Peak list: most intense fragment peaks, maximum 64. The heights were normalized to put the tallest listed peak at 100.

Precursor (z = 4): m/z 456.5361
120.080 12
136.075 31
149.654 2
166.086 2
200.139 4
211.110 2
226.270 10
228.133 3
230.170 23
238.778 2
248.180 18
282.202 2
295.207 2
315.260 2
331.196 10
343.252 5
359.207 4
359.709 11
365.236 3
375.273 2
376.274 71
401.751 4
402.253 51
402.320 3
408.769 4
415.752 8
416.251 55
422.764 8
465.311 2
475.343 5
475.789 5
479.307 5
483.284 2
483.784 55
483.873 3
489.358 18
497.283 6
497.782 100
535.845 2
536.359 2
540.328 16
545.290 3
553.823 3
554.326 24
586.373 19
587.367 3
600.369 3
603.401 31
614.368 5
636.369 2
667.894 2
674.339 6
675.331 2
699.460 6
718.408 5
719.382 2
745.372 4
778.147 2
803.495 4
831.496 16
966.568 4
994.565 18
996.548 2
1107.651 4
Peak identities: 136.075 [Imm-Y], 230.170 [cleaved tag], 365.236 [a1], 376.274 [y1], 489.358 [y2], 497.782 [b4++], 554.326 [b5++], 667.894 [b7++], 699.460 [y4-NH3], 966.568 [a4], 994.565 [b4], 1107.651 [b5]
First choice: (tmt)-YK(tmt)EDLQVLK(tmt) [very likely]
Elemental formula: C76[13C]12H146N15[15N]3O22; Mass error: -1.1 ppm; Intensity explained: 41%; Bonds covered: 4 of 8; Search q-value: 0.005; Precursor neutral mass: 1822.115 Da; Order not fixed by the main ion series: Y1-D4, Q6-V7

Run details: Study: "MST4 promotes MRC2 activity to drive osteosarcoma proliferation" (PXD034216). The sample was obtained from Homo sapiens. Recorded for this sample: strain: SaOS-2; material: osteosarcoma cells; tmt mix: MST4 overexpression and empty vector control, three replicates each. Digestion protease: trypsin. Fragmentation was carried out by HCD, with Orbitrap Fusion as the instrument.